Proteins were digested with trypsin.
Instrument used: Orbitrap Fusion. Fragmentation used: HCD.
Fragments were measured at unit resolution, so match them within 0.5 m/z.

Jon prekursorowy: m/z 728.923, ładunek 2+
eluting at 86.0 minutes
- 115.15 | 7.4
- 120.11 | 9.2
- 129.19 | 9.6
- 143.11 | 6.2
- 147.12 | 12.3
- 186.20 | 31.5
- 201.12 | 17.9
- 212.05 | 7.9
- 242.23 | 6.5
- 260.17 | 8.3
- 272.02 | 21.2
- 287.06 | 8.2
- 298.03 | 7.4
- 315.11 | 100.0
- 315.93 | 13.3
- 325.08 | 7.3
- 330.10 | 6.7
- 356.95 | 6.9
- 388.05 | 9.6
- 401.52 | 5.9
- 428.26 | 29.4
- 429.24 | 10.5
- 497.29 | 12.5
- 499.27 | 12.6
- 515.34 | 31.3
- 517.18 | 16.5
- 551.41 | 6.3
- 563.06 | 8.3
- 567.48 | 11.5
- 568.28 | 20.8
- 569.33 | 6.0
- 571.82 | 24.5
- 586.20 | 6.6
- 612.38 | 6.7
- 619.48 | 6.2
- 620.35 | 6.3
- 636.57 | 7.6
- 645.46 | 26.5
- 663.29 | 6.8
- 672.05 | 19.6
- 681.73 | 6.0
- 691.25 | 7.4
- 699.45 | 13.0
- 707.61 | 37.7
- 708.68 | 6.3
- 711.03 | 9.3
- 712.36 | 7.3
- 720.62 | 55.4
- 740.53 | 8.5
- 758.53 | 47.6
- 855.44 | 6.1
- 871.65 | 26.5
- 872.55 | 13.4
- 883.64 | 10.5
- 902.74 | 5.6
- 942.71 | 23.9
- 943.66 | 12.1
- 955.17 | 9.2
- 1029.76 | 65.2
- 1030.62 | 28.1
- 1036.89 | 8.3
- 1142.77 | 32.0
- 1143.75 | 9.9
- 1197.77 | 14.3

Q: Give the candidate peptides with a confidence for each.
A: [+43.0058]-AAEISAILKEQIK, 90%

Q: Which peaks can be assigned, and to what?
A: 147.12 (y1), 260.17 (y2), 645.46 (y5), 758.53 (y6), 871.65 (y7), 942.71 (y8), 1029.76 (y9), 1142.77 (y10), 636.57 (y11^2), 672.05 (y12^2), 115.15 (b1), 186.20 (b2), 315.11 (b3), 428.26 (b4), 515.34 (b5), 699.45 (b7), 1197.77 (b11), 129.19 (y1-H2O), 242.23 (y2-H2O), 499.27 (y4-H2O), 740.53 (y6-H2O), 563.06 (y10-H2O^2), 497.29 (b5-H2O), 568.28 (b6-H2O), 429.24 (b4 M+1), 569.33 (b6-H2O M+1), 872.55 (y7 M+1), 943.66 (y8 M+1), 1030.62 (y9 M+1), 1143.75 (y10 M+1)

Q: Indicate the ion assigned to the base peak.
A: The ion b3 gives the peak at m/z 315.11; it corresponds to the first 3 residues (AAE), charge 1+.

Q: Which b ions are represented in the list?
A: b1, b2, b3, b4, b5, b7 and b11.